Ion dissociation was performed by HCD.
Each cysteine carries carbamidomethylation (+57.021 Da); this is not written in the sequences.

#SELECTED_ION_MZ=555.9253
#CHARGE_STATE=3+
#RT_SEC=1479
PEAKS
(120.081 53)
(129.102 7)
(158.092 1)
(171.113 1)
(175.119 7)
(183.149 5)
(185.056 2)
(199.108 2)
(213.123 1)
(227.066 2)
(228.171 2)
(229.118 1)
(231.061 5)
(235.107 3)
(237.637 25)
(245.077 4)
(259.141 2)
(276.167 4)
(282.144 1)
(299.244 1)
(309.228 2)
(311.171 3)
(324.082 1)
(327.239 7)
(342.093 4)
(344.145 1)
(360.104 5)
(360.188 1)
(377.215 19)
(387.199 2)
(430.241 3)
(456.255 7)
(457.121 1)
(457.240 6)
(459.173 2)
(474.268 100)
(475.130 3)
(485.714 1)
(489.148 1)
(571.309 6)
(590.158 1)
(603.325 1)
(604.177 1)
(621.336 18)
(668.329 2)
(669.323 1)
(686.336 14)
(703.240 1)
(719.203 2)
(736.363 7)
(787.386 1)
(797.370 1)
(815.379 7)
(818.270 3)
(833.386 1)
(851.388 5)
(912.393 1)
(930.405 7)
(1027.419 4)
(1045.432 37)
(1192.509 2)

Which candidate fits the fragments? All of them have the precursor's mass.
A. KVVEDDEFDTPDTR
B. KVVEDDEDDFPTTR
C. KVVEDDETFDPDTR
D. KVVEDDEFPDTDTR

Option B. Matching the b and y ions to the spectrum gives 8 for A, 17 for B, 8 for C and 8 for D.

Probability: 99%
Peak identities: 175.119 y1, 276.167 y2, 377.215 y3, 474.268 y4, 237.637 y4++, 621.336 y5, 311.171 y5++, 736.363 y6, 851.388 y7, 228.171 b2, 327.239 b3, 571.309 b5, 686.336 b6, 815.379 b7, 930.405 b8, 1045.432 b9, 1192.509 b10, 158.092 y1-NH3, 259.141 y2-NH3, 360.188 y3-NH3, 456.255 y4-H2O, 457.240 y4-NH3, 603.325 y5-H2O, 833.386 y7-H2O, 309.228 b3-H2O, 668.329 b6-H2O, 797.370 b7-H2O, 912.393 b8-H2O, 1027.419 b9-H2O, 299.244 a3, 787.386 a7, 171.113 int PT-CO, 199.108 int PT, 227.066 int ED-H2O, 229.118 int VE, 231.061 int DD, 245.077 int ED, 342.093 int EDD-H2O, 344.145 int VED, 360.104 int EDD, 459.173 int VEDD, 475.130 int DDED, 489.148 int EDDE, 120.081 immonium F